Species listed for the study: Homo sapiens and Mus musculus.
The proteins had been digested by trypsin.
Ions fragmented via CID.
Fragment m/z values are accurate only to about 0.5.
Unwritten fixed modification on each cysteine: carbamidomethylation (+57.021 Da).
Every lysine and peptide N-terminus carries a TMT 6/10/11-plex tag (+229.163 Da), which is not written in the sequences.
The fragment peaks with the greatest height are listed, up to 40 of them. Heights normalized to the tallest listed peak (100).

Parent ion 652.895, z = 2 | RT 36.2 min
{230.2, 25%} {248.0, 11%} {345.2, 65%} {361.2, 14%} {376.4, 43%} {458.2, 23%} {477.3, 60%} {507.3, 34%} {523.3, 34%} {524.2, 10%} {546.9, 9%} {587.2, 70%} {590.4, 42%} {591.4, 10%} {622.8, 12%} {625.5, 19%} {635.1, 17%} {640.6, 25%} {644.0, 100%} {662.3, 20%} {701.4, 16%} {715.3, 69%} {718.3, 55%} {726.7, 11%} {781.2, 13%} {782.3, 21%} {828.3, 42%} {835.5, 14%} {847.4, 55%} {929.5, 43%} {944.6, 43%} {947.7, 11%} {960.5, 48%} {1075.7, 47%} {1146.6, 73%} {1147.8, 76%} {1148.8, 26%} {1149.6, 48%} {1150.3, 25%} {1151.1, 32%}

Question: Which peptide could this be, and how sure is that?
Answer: DLEQLTK
Confidence in the match: 99%

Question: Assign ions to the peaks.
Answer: 376.4: y1 | 477.3: y2 | 590.4: y3 | 718.3: y4 | 847.4: y5 | 960.5: y6 | 345.2: b1 | 458.2: b2 | 587.2: b3 | 715.3: b4 | 828.3: b5 | 929.5: b6 | 701.4: y4-NH3 | 644.0: parent-H2O(2+) | 591.4: y3 iso1